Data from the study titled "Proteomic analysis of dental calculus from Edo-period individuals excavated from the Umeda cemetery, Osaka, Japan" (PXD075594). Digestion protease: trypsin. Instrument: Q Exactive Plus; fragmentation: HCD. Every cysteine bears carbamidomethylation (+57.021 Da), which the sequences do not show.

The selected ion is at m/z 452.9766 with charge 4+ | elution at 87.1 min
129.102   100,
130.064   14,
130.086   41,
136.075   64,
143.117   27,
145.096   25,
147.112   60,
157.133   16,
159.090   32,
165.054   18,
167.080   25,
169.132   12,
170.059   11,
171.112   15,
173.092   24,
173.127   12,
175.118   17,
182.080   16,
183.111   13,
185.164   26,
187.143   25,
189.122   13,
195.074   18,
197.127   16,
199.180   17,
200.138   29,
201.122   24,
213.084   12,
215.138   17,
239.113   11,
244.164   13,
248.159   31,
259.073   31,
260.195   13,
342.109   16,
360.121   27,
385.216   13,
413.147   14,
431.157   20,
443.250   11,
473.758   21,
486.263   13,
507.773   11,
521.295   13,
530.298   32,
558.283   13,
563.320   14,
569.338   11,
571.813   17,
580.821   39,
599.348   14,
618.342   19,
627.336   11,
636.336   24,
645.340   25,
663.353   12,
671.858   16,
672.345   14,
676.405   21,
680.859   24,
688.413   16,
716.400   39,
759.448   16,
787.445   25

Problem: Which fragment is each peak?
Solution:
147.11: y1 +K
248.16: y2 +T
385.22: y3 +H
473.76: y7 2+
530.30: y8 2+ +L
580.82: y9 2+ +T
645.34: y10 2+ +E
680.86: y11 2+ +A
129.10: y1-H2O
130.09: y1-NH3
521.30: y8-H2O 2+
571.81: y9-H2O 2+
636.34: y10-H2O 2+
671.86: y11-H2O 2+
672.35: y11-NH3 2+
213.08: b2-CH4SO
259.07: b2-H2O
360.12: b3-H2O
431.16: b4-H2O
136.08: Y immonium

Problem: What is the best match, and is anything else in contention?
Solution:
- EM[Oxidation]TAAETLERYLHTK [99%]

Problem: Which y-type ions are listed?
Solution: y1, y2, y3, y7, y8, y9, y10 and y11.